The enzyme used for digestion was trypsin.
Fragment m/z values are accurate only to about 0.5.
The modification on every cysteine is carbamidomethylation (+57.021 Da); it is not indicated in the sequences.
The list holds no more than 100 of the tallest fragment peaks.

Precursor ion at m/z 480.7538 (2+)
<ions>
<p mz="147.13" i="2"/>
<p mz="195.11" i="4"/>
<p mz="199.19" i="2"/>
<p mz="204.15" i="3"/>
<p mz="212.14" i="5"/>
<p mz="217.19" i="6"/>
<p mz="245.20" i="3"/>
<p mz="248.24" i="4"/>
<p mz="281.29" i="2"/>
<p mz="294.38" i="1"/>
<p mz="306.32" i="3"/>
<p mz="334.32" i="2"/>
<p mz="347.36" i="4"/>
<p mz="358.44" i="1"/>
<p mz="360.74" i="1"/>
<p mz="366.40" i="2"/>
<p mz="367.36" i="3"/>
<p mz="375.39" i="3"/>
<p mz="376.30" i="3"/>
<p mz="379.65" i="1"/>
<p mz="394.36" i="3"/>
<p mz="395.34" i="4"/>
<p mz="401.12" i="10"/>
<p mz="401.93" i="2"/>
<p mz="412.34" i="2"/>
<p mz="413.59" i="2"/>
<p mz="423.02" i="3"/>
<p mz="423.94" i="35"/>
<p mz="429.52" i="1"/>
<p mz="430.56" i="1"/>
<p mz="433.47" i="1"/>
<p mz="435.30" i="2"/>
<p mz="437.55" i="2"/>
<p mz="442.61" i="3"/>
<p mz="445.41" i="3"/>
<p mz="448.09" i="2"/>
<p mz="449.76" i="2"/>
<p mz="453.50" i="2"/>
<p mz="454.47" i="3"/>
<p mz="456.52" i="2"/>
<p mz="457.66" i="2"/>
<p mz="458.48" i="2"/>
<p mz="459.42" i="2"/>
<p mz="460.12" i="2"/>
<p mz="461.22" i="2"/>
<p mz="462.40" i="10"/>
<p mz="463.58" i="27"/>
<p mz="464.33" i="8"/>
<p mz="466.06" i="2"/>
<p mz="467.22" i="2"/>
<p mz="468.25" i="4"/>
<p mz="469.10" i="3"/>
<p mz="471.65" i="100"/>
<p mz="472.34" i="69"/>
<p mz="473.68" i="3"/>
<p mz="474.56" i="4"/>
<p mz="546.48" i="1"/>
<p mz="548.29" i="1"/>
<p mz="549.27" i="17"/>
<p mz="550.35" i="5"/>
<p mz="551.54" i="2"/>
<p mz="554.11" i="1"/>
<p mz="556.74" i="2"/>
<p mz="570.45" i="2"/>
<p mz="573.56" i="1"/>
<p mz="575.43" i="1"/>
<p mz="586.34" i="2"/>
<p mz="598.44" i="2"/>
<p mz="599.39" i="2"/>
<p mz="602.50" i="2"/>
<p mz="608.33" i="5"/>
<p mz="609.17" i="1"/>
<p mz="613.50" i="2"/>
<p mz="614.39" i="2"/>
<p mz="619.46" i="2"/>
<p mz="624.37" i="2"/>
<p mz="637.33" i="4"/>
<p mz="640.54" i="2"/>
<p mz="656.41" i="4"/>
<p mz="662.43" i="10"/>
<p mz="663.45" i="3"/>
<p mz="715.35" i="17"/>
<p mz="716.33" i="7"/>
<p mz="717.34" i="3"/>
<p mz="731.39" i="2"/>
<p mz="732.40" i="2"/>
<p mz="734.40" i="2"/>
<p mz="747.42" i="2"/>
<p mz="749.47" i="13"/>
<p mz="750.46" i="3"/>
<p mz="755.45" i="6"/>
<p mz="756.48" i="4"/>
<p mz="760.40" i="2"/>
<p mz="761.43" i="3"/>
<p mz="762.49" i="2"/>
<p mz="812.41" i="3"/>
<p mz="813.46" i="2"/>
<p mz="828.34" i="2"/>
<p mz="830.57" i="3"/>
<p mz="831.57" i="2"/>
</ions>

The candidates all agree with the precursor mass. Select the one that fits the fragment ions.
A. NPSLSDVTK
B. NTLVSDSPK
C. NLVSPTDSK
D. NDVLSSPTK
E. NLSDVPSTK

A, which is NPSLSDVTK.

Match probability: 99%
Peak identities: prec-H2O++ 471.65, y8++ 423.94, y5 549.27, y7 749.47, y4 462.40, y6 662.43, b2 212.14, y5 13C 550.35, y3 347.36, y2 248.24, b2-NH3 195.11, b4-NH3 395.34, y6 13C 663.45, b4-H2O 394.36, y7 13C 750.46, a6 586.34, y1 147.13